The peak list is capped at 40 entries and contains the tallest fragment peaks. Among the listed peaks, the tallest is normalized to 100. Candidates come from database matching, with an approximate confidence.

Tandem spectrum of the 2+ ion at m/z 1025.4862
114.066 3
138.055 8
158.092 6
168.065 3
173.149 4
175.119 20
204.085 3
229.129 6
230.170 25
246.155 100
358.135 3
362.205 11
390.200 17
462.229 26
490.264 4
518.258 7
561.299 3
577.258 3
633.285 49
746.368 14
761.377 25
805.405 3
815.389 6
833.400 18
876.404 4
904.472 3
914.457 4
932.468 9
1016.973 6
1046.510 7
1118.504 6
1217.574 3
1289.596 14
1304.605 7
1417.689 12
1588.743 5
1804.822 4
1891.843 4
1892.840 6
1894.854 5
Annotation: 175.119: y1 +R, 246.155: y2 +A, 462.229: y4 +TD, 577.258: y5 +D, 761.377: y7 +LA, 876.404: y8 +D, 1118.504: y10 +NQ, 1217.574: y11 +V, 1304.605: y12 +S, 1417.689: y13 +L, 390.200: b1 +(tmt)-C(cam), 518.258: b2 +Q, 633.285: b3 +D, 746.368: b4 +L, 833.400: b5 +S, 932.468: b6 +V, 1046.510: b7 +N, 1289.596: b9 +QD, 1588.743: b12 +LAD, 1804.822: b14 +TD, 158.092: y1-NH3, 229.129: y2-NH3, 815.389: b5-H2O, 914.457: b6-H2O, 362.205: a1, 490.264: a2, 805.405: a5, 904.472: a6, 1016.973: prec-NH3 2+, 358.135: internal NQD, 230.170: tag ion
Hits: {"(tmt)-C(cam)QDLSVNQDLADTDAR": 0.99}
Modified residues: a TMT 6/10/11-plex tag on the N-terminus and carbamidomethylation on C1
Elemental formula: C79[13C]4H137N24[15N]O33S
Monoisotopic mass: 2048.9636 Da
Intensity explained: 92%
Bonds covered: 13 of 15
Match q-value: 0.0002
Protein match: Annexin A1 (Anxa1, P10107)
Residues: 189-204
Organism: Mus musculus
Precursor neutral mass: 2048.958 Da
Order taken from the database: L10-A11, T13-D14

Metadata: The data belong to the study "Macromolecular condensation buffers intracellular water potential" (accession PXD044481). The biological material was derived from Mus musculus. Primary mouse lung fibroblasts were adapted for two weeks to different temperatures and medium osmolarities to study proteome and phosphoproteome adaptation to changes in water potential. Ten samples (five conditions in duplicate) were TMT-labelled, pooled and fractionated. Sample conditions: material: primary lung fibroblasts; tmt channels: control, hypoosmotic, hyperosmotic, low temperature, high temperature (duplicates) mixed in one run. Proteins were proteolysed with trypsin. For these measurements the instrument was Q Exactive and fragmentation was done by HCD.